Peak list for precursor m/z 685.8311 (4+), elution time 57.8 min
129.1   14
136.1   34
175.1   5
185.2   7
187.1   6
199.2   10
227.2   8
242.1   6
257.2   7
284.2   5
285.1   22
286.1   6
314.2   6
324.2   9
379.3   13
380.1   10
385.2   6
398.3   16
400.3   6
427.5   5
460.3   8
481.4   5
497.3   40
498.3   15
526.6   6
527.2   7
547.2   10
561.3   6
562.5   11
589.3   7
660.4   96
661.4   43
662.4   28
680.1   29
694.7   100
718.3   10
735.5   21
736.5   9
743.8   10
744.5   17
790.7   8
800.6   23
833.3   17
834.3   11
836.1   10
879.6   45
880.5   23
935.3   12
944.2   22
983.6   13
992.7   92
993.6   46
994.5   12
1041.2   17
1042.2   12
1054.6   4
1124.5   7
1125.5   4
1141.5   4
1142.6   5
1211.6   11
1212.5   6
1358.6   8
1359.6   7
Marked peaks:
| m/z | ion |
|---|---|
| 175.1 | y1 +R |
| 460.3 | y4 +NGN |
| 589.3 | y5 +E |
| 718.3 | y6 +E |
| 833.3 | y7 +D |
| 481.4 | y8^2 +K |
| 1124.5 | y9 +Y |
| 1211.6 | y10 +S |
| 1358.6 | y11 +F |
| 680.1 | y11^2 |
| 743.8 | y12^2 +Q |
| 800.6 | y13^2 +I |
| 836.1 | y14^2 +A |
| 879.6 | y15^2 +S |
| 944.2 | y16^2 +E |
| 992.7 | y17^2 +P |
| 1041.2 | y18^2 +P |
| 694.7 | y18^3 |
| 285.1 | b2 +HF |
| 398.3 | b3 +I |
| 497.3 | b4 +V |
| 660.4 | b5 +Y |
| 379.3 | b6^2 +P |
| 257.2 | a2 |
| 983.6 | b8 or y17-H2O^2 |
| 136.1 | Imm-Y |
| 498.3 | b4 iso1 |
| 661.4 | b5 iso1 |
| 834.3 | y7 iso1 |
| 1125.5 | y9 iso1 |
| 1212.5 | y10 iso1 |
| 1359.6 | y11 iso1 |
Best hit: HFIVYPPESAIQFSYKDEENGNR
Match probability: 99%
PTMs: none
Theoretical neutral mass: 2739.2929 Da
Mass error: +0.9 ppm
Bond coverage: 19 of 22
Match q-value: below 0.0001
Organism: Mus musculus
Neutral mass: 2739.295 Da

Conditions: The sample was taken from Mus musculus. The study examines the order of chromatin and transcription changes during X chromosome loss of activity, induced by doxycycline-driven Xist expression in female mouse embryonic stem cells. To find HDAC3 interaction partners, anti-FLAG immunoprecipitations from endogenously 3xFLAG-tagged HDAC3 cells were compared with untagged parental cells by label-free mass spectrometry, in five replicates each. Sample details: strain: TX1072 female embryonic stem cell line or derived clone; material: embryonic stem cell nuclear extract; extract: anti-FLAG immunoprecipitation, on-bead digest. The peptides come from proteins digested with trypsin. Spectra from Orbitrap Fusion, fragmentation method HCD. The fragment scans are low resolution (about ±0.5 m/z).